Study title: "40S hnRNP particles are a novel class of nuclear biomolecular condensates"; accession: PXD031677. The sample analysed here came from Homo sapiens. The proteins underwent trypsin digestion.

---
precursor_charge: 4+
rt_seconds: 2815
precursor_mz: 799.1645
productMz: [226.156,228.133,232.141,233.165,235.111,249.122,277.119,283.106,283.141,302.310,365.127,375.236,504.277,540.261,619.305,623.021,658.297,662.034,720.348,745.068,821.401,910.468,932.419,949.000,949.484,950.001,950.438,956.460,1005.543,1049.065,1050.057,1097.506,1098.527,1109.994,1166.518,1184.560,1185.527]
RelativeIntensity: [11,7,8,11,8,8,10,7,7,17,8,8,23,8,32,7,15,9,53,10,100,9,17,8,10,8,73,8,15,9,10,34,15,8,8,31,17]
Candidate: SESPKEPEQLRKLFIGGLSFETTDESLR (probable)
Elemental formula: C140H225N37O48
Monoisotopic mass: 3192.6303 Da
Precursor error: -0.4 ppm
Explained intensity: 73%
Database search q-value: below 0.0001
Neutral mass: 3192.629 Da
Fragment annotation:
mz,ion
226.156,internal PK
228.133,internal IGG
249.122,internal FE-CO
277.119,internal FE
375.236,y3
504.277,y4
540.261,y9-H2O²⁺
619.305,y5
658.297,b6
720.348,y6
821.401,y7
932.419,y8-H2O
949.000,b17²⁺
950.438,y8
1005.543,b18²⁺
1049.065,b19²⁺
1097.506,y9
1166.518,y10-H2O
1184.560,y10